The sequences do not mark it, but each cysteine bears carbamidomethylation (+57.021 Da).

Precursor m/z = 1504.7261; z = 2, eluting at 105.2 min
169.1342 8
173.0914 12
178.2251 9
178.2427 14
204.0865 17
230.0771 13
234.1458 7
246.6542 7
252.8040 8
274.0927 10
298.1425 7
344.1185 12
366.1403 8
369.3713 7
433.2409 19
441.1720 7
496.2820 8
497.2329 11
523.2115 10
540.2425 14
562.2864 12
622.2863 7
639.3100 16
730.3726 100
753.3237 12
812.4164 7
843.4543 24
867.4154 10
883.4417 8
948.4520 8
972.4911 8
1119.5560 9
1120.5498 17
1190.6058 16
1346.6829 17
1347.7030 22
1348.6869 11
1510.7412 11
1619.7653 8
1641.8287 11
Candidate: DNNPVVMLENELMYGVAFELPAEAQSK
Est. probability: 99%
Modifications: none
Monoisotopic mass: 3007.4307 Da
Precursor mass error: +2.3 ppm
Intensity explained: 61%
Cleavages seen: 15 of 26
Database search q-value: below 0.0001
From protein: Pyruvate dehydrogenase E1 component subunit beta, mitochondrial (Pdhb, Q9D051)
Residues: 193-219
Organism: Mus musculus
Precursor neutral mass: 3007.438 Da
Stretches of unproven order: D1-N2, M7-L8, E9-Y14, G15-V16, P21-A22, A24-Q25, S26-K27
Peak annotations: y7 = 730.3726, y8 = 843.4543, y4 = 433.2409, y13 = 1346.6829, b6 = 639.3100, y11 = 1190.6058, b5 = 540.2425, b2 = 230.0771, b3 = 344.1185, y5 = 562.2864, b7-NH3 = 753.3237, PAEAQ internal = 497.2329, b5-NH3 = 523.2115, y10 = 1119.5560, y9 = 972.4911, b8 = 883.4417, b6-NH3 = 622.2863, PAE internal = 298.1425, b4 = 441.1720, y2 = 234.1458

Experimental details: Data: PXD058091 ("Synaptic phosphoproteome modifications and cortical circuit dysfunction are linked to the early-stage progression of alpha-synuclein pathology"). Sample origin: Mus musculus. Conditions of this sample: strain: C57; material: sensorimotor cortex homogenate; treatment: alpha-synuclein preformed fibrils; time: 3 months post-injection; extract: phosphopeptide enrichment (PolyMAC). Digestion of the proteins employed trypsin. Acquisition details: instrument Orbitrap Fusion Lumos, fragmentation HCD.